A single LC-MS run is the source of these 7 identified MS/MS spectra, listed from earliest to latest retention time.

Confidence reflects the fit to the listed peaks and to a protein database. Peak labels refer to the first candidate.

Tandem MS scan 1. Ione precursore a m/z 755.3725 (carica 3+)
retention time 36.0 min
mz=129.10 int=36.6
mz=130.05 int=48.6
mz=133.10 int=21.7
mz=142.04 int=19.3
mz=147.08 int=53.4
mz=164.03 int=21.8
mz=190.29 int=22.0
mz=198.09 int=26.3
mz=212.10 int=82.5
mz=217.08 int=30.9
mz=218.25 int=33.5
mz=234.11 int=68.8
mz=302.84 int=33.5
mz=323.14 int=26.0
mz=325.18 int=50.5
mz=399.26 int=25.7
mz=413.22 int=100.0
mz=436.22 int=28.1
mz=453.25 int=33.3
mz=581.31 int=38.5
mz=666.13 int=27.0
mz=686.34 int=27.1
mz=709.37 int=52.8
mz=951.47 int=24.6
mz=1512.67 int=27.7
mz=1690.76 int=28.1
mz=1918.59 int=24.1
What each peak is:
- 130.05: y1-NH3
- 147.08: y1
- 212.10: internal-NP
- 217.08: y2-NH3
- 234.11: y2
- 325.18: internal-PNL
- 413.22: b4
- 453.25: internal-PNLQ
- 581.31: b6
- 686.34: y6
- 709.37: b7
- 951.47: b9
Ranked matches:
1. RAANPAQNQAEGLAGEPNLQSQ (strong, 90%)

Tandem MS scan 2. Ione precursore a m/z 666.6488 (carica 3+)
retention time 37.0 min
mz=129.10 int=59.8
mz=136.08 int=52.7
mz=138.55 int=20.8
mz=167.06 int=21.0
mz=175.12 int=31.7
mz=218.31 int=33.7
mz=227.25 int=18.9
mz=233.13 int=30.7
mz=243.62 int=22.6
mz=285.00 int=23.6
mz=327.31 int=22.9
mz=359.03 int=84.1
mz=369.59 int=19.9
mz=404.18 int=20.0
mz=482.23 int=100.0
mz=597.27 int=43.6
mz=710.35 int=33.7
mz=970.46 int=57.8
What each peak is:
- 136.08: immonium Y
- 175.12: y1
- 482.23: y4
- 597.27: y5
- 710.35: y6
- 970.46: y8
Ranked matches:
1. GGETSQRPSQPYIDYGSR (strong, 90%)

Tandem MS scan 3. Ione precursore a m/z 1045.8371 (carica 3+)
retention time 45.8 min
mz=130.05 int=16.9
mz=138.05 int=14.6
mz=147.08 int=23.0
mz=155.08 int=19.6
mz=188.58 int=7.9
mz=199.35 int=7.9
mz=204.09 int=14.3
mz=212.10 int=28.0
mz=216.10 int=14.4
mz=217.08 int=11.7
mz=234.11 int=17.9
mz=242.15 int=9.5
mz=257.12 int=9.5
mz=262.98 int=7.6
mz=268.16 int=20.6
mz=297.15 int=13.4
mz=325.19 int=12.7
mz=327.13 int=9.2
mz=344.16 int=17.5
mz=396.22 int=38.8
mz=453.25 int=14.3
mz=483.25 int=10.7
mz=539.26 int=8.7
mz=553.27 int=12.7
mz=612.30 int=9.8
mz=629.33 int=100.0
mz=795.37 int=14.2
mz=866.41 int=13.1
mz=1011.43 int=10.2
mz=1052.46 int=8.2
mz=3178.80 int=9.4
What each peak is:
- 130.05: y1-NH3
- 147.08: y1
- 155.08: internal-PG
- 212.10: internal-NP
- 216.10: y2-H2O
- 217.08: y2-NH3
- 234.11: y2
- 242.15: internal-LQ
- 257.12: b3
- 268.16: internal-PGL
- 297.15: internal-PAQ
- 325.19: internal-PNL
- 344.16: y3-H2O
- 396.22: internal-PGLQ
- 453.25: internal-PNLQ
- 553.27: b6
- 612.30: y6-NH3
- 629.33: y6
- 795.37: b8
- 866.41: b9
- 1052.46: b11
Ranked matches:
1. AANPAQNQAEGLAGEPNLQSQSQTTPGLQSQ (strong, 90%)

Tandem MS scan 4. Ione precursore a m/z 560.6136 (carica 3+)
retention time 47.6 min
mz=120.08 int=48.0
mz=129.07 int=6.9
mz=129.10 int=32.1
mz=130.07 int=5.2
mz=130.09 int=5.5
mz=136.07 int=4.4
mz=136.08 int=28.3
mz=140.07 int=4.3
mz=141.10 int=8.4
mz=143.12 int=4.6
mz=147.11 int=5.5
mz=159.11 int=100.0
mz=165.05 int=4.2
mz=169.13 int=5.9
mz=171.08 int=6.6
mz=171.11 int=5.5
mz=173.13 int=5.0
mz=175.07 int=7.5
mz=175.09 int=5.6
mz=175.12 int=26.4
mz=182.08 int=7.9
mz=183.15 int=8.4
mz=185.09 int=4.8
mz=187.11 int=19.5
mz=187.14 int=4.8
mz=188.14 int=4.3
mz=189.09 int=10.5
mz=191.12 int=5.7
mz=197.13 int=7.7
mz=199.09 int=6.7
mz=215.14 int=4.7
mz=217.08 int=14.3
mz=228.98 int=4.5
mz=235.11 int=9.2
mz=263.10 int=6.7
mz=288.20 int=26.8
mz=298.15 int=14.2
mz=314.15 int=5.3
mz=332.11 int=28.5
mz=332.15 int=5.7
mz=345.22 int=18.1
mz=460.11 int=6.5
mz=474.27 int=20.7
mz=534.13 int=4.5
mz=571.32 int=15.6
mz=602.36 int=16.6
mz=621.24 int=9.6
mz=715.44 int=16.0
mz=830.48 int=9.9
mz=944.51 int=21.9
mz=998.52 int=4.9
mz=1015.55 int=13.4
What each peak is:
- 120.08: immonium F
- 143.12: internal-GL-CO
- 159.11: a2
- 171.11: internal-GL
- 175.12: y1
- 187.11: b2
- 189.09: internal-TD-CO
- 217.08: internal-TD
- 235.11: internal-DF-CO
- 263.10: internal-DF
- 288.20: y2
- 332.11: internal-TDD
- 345.22: y3
- 474.27: y4
- 602.36: y5
- 715.44: y6
- 830.48: y7
- 944.51: y8
- 998.52: y9-NH3
- 1015.55: y9
Ranked matches:
1. SVTDDFANDLKEGLR (very strong, 99%)

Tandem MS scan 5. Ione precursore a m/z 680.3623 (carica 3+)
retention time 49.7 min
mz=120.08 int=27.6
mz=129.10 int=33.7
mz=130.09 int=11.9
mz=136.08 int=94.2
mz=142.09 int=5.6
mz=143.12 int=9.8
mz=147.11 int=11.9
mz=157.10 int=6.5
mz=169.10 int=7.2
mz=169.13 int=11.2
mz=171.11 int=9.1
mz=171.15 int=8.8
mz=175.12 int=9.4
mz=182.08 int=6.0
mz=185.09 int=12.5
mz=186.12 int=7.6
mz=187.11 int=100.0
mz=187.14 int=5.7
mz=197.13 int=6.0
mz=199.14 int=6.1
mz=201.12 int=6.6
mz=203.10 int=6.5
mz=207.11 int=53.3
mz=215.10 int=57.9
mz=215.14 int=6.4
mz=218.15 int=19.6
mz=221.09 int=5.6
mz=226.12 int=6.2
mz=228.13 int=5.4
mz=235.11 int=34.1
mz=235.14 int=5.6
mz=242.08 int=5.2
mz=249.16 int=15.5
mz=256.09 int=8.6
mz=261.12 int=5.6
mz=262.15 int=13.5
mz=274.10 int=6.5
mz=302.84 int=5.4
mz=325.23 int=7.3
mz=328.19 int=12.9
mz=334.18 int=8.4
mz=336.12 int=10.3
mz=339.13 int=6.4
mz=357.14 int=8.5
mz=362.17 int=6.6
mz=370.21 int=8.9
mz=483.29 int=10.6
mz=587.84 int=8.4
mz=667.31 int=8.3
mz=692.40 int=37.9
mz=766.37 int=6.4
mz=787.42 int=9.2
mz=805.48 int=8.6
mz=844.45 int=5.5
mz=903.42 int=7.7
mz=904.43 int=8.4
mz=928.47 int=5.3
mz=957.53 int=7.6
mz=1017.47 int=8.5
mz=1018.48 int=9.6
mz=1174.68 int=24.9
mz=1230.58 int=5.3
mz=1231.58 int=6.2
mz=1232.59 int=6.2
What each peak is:
- 129.10: y1-H2O
- 130.09: y1-NH3
- 136.08: immonium Y
- 147.11: y1
- 157.10: internal-PS-CO
- 185.09: internal-PS
- 186.12: internal-GK
- 187.11: a2
- 187.14: internal-TI-CO
- 197.13: internal-TI-H2O
- 201.12: y2-NH3
- 203.10: internal-TT
- 215.10: b2
- 215.14: internal-TI
- 218.15: y2
- 221.09: internal-YG
- 256.09: internal-GDT-H2O
- 261.12: internal-PY
- 274.10: internal-GDT
- 328.19: b3
- 334.18: internal-IYG
- 336.12: internal-YGD
- 362.17: internal-PYT
- 370.21: internal-PSGK
- 483.29: internal-PSGKL
- 587.84: y11++
- 692.40: y6
- 805.48: y7
- 1174.68: y11
Ranked matches:
1. DVIYGDTTPSGKLPYTIAK (strong, 90%)

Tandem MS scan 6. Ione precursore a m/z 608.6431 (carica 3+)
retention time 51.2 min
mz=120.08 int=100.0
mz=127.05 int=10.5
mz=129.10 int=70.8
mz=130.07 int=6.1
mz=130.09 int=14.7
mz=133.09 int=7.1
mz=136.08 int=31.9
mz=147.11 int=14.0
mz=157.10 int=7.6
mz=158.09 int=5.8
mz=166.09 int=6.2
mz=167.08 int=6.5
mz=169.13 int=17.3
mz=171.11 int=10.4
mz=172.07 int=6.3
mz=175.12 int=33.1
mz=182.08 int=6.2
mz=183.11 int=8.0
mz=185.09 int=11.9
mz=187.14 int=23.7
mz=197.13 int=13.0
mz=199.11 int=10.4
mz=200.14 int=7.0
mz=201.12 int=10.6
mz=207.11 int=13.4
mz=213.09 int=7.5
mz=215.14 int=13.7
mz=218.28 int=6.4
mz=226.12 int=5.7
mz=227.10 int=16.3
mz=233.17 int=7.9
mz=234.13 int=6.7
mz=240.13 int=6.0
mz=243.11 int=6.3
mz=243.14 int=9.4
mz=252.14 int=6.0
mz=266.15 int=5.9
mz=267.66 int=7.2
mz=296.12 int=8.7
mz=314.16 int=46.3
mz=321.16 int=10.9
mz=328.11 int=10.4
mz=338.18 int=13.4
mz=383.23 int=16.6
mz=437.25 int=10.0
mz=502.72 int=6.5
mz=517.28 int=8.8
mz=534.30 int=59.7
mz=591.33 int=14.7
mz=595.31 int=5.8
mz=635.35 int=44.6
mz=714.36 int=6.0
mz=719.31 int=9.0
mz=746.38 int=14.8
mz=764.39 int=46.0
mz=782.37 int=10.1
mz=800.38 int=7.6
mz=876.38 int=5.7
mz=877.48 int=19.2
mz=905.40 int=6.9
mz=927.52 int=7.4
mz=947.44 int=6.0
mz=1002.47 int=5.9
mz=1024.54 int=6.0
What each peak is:
- 120.08: immonium F
- 136.08: immonium Y
- 157.10: internal-SP-CO
- 158.09: y1-NH3
- 167.08: internal-SP-H2O
- 169.13: internal-PV-CO
- 171.11: internal-TP-CO
- 175.12: y1
- 183.11: b2-NH3
- 185.09: internal-SP
- 197.13: internal-PV
- 199.11: internal-TP
- 200.14: b2
- 215.14: internal-LE-CO
- 227.10: internal-PE
- 243.14: internal-LE
- 267.66: y4++
- 321.16: y2-NH3
- 338.18: y2
- 437.25: y3
- 517.28: y4-NH3
- 534.30: y4
- 635.35: y5
- 746.38: y6-H2O
- 764.39: y6
- 782.37: b8-H2O
- 800.38: b8
- 877.48: y7
- 947.44: b9
- 1024.54: y8
Ranked matches:
1. AKEASPESFLETPVYR (very strong, 98%)

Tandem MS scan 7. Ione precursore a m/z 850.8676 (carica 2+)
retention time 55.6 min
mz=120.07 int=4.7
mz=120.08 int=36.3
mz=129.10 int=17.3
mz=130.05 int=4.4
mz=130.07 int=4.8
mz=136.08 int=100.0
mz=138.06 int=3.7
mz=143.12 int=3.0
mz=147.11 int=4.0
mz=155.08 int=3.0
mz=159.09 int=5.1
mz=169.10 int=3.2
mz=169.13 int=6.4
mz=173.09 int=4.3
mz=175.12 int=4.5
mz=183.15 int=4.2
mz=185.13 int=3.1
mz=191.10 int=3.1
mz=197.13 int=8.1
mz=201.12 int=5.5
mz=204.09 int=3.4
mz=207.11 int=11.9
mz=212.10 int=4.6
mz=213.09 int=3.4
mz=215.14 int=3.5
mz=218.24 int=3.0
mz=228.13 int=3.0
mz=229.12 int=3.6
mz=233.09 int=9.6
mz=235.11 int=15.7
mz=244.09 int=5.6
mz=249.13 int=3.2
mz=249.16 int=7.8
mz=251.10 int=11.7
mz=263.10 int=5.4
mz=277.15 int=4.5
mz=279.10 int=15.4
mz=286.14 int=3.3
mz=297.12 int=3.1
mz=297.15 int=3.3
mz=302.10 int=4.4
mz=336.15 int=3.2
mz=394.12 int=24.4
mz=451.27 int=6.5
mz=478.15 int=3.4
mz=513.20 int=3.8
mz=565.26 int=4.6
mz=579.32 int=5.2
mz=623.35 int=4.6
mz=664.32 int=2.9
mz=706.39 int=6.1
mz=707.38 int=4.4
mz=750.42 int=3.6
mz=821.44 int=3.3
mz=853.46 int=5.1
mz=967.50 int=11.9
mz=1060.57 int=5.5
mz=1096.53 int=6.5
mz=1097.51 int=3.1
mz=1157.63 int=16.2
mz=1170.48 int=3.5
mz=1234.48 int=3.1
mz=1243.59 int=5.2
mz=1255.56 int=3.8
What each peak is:
- 120.07: y1
- 120.08: immonium F
- 136.08: immonium Y
- 173.09: y2-H2O
- 191.10: y2
- 207.11: internal-YA-CO
- 235.11: internal-YA
- 244.09: internal-EN
- 249.16: internal-LY-CO
- 251.10: a2
- 263.10: internal-DF
- 277.15: internal-LY
- 279.10: b2
- 336.15: y3-H2O
- 394.12: b3
- 623.35: y5
- 706.39: y6-CH4SO
- 853.46: y7-CH4SO
- 967.50: y8-CH4SO
- 1234.48: b9
Ranked matches:
1. YDDFENFM[Oxidation]RLYAT (very strong, 99%)

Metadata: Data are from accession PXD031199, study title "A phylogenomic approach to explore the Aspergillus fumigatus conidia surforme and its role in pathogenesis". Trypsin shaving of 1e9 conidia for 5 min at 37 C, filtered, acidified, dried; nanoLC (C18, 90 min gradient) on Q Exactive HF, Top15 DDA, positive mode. Sample conditions: material: conidial surface peptides (trypsin shaving); medium: potato dextrose agar. The proteins underwent trypsin digestion. Acquisition instrument: Q Exactive HF.